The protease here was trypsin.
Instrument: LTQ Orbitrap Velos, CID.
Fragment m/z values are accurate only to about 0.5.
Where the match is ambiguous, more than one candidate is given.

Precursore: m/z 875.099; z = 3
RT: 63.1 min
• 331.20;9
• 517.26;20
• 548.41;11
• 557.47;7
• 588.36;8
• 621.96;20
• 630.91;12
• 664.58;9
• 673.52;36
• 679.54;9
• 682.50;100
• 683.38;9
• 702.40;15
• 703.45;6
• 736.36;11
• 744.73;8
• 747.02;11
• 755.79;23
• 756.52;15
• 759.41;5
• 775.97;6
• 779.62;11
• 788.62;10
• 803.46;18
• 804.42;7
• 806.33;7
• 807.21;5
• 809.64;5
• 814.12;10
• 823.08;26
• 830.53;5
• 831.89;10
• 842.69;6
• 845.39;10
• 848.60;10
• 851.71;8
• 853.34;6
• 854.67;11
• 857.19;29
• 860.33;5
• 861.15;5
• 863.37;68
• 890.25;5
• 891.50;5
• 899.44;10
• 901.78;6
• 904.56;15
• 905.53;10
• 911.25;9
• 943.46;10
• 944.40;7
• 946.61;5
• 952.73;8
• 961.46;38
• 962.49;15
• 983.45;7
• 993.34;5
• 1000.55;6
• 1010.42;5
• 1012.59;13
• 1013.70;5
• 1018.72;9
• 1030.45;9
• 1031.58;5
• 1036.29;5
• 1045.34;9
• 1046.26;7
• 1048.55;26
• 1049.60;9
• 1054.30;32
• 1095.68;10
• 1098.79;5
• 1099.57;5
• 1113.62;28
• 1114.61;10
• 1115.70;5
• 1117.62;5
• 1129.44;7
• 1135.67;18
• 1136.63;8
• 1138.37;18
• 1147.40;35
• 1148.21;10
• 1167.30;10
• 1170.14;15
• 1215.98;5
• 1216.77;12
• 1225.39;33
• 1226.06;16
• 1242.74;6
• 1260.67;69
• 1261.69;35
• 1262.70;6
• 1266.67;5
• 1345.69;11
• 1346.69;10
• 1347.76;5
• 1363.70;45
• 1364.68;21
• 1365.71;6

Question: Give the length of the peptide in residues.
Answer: The peptide is 25 residues long.

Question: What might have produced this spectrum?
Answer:
1. LGALKGDDELTFPMSSGTTNAWGVR 0.99

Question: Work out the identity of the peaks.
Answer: y3+ at 331.20, y4+ at 517.26, b11++ at 557.47, y5+ at 588.36, b12-H2O++ at 621.96, b12++ at 630.91, y13-H2O++ at 673.52, b13++ at 679.54, y13++ at 682.50, y6+ at 702.40, y6+ isotope at 703.45, y14-H2O++ at 747.02, y14++ at 755.79, b15-H2O++ at 779.62, b15++ at 788.62, y7+ at 803.46, y7+ isotope at 804.42, y15++ at 806.33, b16-H2O++ at 823.08, y16++ at 863.37, b9+ at 899.44, y8+ at 904.56, y8+ isotope at 905.53, b18++ at 911.25, y9+ or b19++ at 961.46, b10+ at 1012.59, b10+ isotope at 1013.70, b20++ at 1018.72, y10+ at 1048.55, y10+ isotope at 1049.60, b21++ at 1054.30, b11-H2O+ at 1095.68, b11+ at 1113.62, b11+ isotope at 1114.61, y11-H2O+ at 1117.62, y11+ at 1135.67, y11+ isotope at 1136.63, b22++ at 1147.40, b24++ at 1225.39, b12-H2O+ at 1242.74, b12+ at 1260.67, b12+ isotope at 1261.69, y12+ at 1266.67, y13-H2O+ at 1345.69, y13-H2O+ isotope at 1346.69, y13+ at 1363.70, y13+ isotope at 1364.68

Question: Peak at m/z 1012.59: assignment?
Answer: m/z 1012.59, ion b10+, the first 10 residues (LGALKGDDEL), charge 1+.

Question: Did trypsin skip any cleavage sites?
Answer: The sequence shows 1: after K5.